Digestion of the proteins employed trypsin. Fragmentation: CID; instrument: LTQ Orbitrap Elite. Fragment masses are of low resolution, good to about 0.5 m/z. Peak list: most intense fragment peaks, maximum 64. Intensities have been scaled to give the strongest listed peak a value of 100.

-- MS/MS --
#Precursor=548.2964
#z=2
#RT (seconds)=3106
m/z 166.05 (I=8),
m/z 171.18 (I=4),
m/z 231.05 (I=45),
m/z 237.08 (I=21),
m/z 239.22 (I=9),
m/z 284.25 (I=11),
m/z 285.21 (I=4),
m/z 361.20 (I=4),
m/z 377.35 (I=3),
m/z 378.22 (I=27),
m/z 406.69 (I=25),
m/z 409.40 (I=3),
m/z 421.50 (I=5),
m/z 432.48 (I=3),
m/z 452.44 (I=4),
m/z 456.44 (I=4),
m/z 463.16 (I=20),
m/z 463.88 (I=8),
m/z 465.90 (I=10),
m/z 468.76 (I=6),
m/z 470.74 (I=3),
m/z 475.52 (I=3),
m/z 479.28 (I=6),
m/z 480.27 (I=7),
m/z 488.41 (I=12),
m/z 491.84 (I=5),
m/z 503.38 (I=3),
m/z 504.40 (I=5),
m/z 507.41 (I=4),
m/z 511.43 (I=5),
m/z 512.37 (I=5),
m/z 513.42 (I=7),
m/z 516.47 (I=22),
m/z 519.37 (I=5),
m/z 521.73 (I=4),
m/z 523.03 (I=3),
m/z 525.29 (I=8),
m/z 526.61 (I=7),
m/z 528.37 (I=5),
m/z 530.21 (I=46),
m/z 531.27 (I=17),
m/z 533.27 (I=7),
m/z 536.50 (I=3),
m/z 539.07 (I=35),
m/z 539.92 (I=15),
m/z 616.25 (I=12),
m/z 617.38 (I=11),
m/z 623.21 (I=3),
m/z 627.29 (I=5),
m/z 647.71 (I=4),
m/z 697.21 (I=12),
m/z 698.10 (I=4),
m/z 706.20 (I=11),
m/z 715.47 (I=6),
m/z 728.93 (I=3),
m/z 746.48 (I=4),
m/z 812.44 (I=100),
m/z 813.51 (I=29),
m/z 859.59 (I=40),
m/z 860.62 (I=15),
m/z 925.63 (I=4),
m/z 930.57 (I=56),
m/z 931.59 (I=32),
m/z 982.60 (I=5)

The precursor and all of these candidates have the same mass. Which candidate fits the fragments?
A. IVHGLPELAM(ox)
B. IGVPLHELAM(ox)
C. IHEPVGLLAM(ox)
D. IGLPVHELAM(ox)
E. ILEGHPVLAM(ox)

The answer is D, IGLPVHELAM(ox).

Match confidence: secure
Ion assignments:
166.05  y1
171.18  b2
237.08  y2
284.25  b3
406.69  y7^2
463.16  y8^2
465.90  b9^2
479.28  y4
480.27  b5
491.84  y9^2
539.07  p-H2O^2
616.25  y5
715.47  y6
746.48  b7
812.44  y7
813.51  y7 iso1
859.59  b8
860.62  b8 iso1
925.63  y8
930.57  b9
931.59  b9 iso1
982.60  y9